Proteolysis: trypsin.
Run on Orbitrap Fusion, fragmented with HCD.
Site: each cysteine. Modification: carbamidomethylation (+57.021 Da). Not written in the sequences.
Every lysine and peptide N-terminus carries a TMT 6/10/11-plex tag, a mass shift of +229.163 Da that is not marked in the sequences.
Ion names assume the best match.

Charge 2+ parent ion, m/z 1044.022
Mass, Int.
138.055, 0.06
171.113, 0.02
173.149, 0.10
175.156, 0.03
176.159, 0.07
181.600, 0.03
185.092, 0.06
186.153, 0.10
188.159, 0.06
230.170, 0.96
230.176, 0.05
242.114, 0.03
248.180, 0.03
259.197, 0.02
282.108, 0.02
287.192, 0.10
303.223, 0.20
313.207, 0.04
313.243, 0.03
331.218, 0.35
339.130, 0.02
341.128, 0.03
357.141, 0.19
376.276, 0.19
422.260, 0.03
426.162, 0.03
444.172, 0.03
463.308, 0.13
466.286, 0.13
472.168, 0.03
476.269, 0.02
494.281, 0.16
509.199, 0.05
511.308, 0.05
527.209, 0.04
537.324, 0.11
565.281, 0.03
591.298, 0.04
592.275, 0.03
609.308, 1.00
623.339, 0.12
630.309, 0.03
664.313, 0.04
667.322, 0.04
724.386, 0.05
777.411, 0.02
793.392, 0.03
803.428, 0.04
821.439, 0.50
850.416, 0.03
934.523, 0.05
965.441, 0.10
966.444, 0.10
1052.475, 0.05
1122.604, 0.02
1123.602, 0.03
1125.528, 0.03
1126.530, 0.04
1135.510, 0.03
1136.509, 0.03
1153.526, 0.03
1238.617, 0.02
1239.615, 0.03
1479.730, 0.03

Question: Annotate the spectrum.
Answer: [(376.276, "y1 +K"), (463.308, "y2 +S"), (623.339, "y3 +C"), (724.386, "y4 +T"), (821.439, "y5 +P"), (934.523, "y6 +L"), (1122.604, "y8 +ST"), (331.218, "b1 +T"), (494.281, "b2 +Y"), (609.308, "b3 +D"), (793.392, "b5 +PS"), (850.416, "b6 +G"), (965.441, "b7 +D"), (1052.475, "b8 +S"), (1153.526, "b9 +T"), (803.428, "y5-H2O"), (476.269, "b2-H2O"), (591.298, "b3-H2O"), (1135.510, "b9-H2O"), (303.223, "a1"), (466.286, "a2"), (1125.528, "a9"), (185.092, "internal PS"), (242.114, "internal PSG"), (357.141, "internal DPSG"), (444.172, "internal PSGDS"), (230.170, "tag ion"), (966.444, "b7 M+1"), (1126.530, "a9 M+1"), (1136.509, "b9-H2O M+1")]

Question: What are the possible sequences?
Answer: TYDPSGDSTLPTCSK, 0.99

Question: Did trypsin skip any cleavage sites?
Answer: None were missed.

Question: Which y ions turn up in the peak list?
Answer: y1, y2, y3, y4, y5, y6 and y8.

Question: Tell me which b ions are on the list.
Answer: b1, b2, b3, b5, b6, b7, b8 and b9.

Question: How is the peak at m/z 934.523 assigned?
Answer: The ion y6 accounts for m/z 934.523: the last 6 residues (LPTCSK), charge 1+.